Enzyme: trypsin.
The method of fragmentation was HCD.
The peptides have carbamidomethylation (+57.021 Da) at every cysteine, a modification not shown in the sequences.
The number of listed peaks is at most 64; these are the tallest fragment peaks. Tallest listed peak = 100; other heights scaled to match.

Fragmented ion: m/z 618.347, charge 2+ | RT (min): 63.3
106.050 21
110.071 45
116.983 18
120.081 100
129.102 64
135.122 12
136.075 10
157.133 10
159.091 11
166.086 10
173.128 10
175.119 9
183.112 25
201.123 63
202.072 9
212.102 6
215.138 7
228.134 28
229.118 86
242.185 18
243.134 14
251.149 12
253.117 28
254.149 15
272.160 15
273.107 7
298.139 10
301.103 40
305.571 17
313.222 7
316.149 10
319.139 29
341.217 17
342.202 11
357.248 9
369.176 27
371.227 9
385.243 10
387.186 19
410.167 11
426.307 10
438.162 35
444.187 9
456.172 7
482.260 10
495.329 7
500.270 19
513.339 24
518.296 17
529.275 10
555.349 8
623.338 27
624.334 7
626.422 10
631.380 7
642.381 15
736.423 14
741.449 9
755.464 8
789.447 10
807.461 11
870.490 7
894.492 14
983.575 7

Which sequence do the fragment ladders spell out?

A precursor at m/z 618.347 with charge 2+ means a neutral mass of 1234.679 Da.

Series: y; read from: C-terminus; start: water plus a proton (19.018):
y1 106.050: +87.032 = S
y2 253.117: +147.067 = F
y? 623.338: +370.221 = a gap, left open
y? 736.423: +113.085 = L/I
y? 807.461: +71.038 = A
y? 894.492: +87.031 = S
Mass difference, last y ion to MH+: 341.19 = a gap, left open

b series, reading in from the N-terminus, initial value a proton (1.007):
b2 229.118: +228.111 = a gap that fits D + L/I, or E + V, or M + P (order open)
b3 342.202: +113.084 = L/I
b5 500.270: +158.068 = a gap that fits A + S, or G + T (order open)
b7 741.449: +241.179 = a gap that fits K + L/I (order open)
b9 983.575: +242.126 = a gap that fits E + L/I, or K + N (order open)
Whole peptide (MH+, less water) minus the last b ion: 234.10 = a gap that fits A + Y, or F + S, or H + P (order open)

Joining the ladders at b 741.449 and y 623.338: 128.09 = K

That gives [228.111 Da]LSALK[242.126 Da]FS; these steps do not settle the rest. Each L may be isoleucine.

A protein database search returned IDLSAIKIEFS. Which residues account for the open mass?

ID weighs 228.111, for the gap of 228.111.
IE weighs 242.127, for the gap of 242.126.
Calculated mass 1234.681 Da; observed 1234.679 Da.

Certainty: almost certain
Labelled peaks:
ion	m/z
y1	106.050
Imm-F	120.081
a2	201.123
b2	229.118
y2	253.117
int. LSA-H2O	254.149
int. LSA	272.160
int. DLS-H2O	298.139
int. AIK	313.222
int. DLS	316.149
b3	342.202
b7^2	371.227
int. LSAI	385.243
int. DLSA	387.186
int. AIKI	426.307
b5-H2O	482.260
b5	500.270
int. KIEF	518.296
y5	623.338
y6	736.423
b7	741.449
y7-H2O	789.447
y7	807.461
y8	894.492
b9	983.575